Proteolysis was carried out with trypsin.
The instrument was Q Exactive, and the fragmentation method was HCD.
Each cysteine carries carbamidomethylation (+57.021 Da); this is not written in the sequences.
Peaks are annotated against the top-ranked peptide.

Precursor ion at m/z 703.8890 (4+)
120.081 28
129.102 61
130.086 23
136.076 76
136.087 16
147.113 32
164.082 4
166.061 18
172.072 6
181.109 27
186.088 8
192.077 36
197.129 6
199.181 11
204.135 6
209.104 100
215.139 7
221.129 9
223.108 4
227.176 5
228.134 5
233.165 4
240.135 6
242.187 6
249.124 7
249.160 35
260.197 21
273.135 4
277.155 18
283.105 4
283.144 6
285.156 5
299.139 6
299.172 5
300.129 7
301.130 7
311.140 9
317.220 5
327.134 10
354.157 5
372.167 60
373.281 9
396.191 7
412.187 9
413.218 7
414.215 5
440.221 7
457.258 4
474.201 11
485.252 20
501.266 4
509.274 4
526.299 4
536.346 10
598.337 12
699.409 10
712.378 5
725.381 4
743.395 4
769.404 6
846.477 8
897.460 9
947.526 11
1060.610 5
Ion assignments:
imm. F: 120.081
y1-H2O+: 129.102
y1-NH3+: 130.086
imm. Y: 136.076
y1+: 147.113
int NG: 172.072
a2+: 181.109
int GQ: 186.088
int LT-H2O: 197.129
int IL-CO: 199.181
b2+: 209.104
int LT: 215.139
int TF-CO: 221.129
int IL: 227.176
int LN: 228.134
y2-H2O+: 242.187
int TF: 249.124
int YI-CO: 249.160
y2+: 260.197
int HY-CO: 273.135
int YI: 277.155
int FY-CO: 283.144
int LNG: 285.156
int YY-CO: 299.139
int GQI: 299.172
int NGQ: 300.129
int HY: 301.130
int FY: 311.140
int YY: 327.134
b3-H2O+: 354.157
b3+: 372.167
y3+: 373.281
int TFY: 412.187
int LNGQ: 413.218
int HYI: 414.215
int YYL: 440.221
a4+: 457.258
int FYY: 474.201
b4+: 485.252
int KDEK: 501.266
y4+: 536.346
b5+: 598.337
y5+: 699.409
b6+: 712.378
b7+: 769.404
y6+: 846.477
b8+: 897.460
y7+: 947.526
y8+: 1060.610
Interpretation: AHYILNGQILKDEKELTFYYLIK
Confidence: very high
Precursor mass error: +2.1 ppm; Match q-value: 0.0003; Observed mass: 2811.527 Da; Residues the ladder does not order: A1-H2, I9-E15